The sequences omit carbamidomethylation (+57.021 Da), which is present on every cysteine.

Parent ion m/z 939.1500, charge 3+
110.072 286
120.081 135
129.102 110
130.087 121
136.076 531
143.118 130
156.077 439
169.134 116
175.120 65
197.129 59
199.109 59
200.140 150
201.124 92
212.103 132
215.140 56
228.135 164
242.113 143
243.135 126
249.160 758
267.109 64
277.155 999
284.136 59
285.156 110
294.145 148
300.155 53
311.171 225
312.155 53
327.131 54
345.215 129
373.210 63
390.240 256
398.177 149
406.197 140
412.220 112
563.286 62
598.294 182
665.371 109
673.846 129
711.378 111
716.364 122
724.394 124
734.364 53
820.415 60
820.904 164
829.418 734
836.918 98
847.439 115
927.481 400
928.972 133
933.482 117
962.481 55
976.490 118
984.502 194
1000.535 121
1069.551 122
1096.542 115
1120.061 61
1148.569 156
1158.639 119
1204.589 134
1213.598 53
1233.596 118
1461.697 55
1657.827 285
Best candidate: LYLEGTGINPVPVDLHEQQLSLNQH via the M+1 peak [fairly confident, 90%]
Mods: none
Molecular formula: C125H196N34O40
Calculated mass: 2813.4348 Da
Explained intensity: 77%
Cleavages seen: 18 of 24
Species: Homo sapiens
Annotation:
- 110.07: imm. H
- 136.08: imm. Y
- 156.08: y1
- 169.13: internal PV-CO
- 197.13: internal PV
- 200.14: internal IN-CO
- 201.12: internal LS
- 212.10: internal NP
- 215.14: internal LE-CO
- 228.14: internal IN
- 243.14: internal LE
- 249.16: a2
- 267.11: y2-NH3
- 277.16: b2
- 284.14: y2
- 285.16: internal GIN
- 300.16: internal LEG
- 311.17: internal NPV
- 312.16: internal PVD
- 390.24: b3
- 398.18: y3
- 406.20: internal YLE
- 598.29: y5
- 673.85: y11²⁺
- 711.38: y6
- 716.36: b7-H2O
- 734.36: b7
- 820.42: y14-H2O²⁺
- 820.90: y14-NH3²⁺
- 829.42: y14²⁺
- 927.48: y16²⁺
- 984.50: y17²⁺
- 1069.55: y19²⁺
- 1096.54: y9
- 1120.06: y20²⁺
- 1148.57: y21²⁺
- 1204.59: y22-NH3²⁺
- 1233.60: y10
- 1461.70: y12
- 1657.83: y14

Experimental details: The sample was prepared from Homo sapiens. FFPE tissue protein extraction, FASP digestion, Super-SILAC heavy standard spike-in, SAX fractionation into six fractions, LC-MS/MS on Q Exactive. Recorded for this sample: material: prostate tissue, formalin-fixed paraffin-embedded; method: Super-SILAC spike-in standard, SAX fractionation, Q Exactive; extract: whole cell protein extract, FASP digest. These are HCD spectra.